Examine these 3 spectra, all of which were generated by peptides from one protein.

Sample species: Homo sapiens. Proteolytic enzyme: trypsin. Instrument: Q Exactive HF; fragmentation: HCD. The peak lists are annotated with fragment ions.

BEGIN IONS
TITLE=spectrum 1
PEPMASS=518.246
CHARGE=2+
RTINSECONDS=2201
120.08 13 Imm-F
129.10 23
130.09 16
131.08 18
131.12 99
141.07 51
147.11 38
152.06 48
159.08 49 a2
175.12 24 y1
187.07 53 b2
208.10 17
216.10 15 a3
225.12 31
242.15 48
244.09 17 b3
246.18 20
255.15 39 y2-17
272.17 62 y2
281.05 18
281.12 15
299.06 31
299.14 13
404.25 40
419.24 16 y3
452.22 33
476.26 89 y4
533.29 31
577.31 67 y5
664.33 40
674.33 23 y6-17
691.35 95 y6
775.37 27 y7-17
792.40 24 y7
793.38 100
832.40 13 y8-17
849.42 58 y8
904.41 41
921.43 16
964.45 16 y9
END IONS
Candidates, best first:
1. ADGTNTGFPR [99%]

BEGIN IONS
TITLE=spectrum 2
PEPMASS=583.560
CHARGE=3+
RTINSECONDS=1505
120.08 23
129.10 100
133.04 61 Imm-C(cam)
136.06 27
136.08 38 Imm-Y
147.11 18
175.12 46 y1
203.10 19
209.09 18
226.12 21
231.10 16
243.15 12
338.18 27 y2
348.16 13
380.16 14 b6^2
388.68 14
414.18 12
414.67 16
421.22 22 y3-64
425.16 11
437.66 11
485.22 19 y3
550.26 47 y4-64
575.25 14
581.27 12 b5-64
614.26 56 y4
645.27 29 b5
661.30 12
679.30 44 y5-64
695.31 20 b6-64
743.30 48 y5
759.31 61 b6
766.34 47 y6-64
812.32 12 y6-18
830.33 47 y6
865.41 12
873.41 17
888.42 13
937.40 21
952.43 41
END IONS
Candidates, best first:
1. M(+15.99)ERPDNC(+57.02)SEEM(+15.99)YR [99%]

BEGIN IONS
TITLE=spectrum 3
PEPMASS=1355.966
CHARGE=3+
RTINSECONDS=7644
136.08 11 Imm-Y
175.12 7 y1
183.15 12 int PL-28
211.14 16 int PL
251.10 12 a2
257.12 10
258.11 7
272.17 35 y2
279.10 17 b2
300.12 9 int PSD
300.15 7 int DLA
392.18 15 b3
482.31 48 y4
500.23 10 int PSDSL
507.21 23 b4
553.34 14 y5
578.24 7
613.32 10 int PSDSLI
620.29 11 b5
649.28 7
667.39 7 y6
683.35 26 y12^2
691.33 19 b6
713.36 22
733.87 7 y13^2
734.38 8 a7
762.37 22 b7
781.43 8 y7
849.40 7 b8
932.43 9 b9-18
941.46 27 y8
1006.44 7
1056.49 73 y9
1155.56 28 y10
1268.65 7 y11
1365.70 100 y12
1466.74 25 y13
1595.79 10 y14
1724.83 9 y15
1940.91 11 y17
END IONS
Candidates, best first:
1. DYLDLAASTPSDSLIYDDGLSEEETPLVDC(+57.02)NNAPLPR [99%]

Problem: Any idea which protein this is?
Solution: Proto-oncogene tyrosine-protein kinase receptor Ret (RET, P07949).

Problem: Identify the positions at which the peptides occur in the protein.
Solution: MERPDNCSEEMYR (970-982), DYLDLAASTPSDSLIYDDGLSEEETPLVDCNNAPLPR (1014-1050), ADGTNTGFPR (1080-1089).

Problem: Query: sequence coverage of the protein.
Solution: Together they cover 60 out of 1114 residues (5%).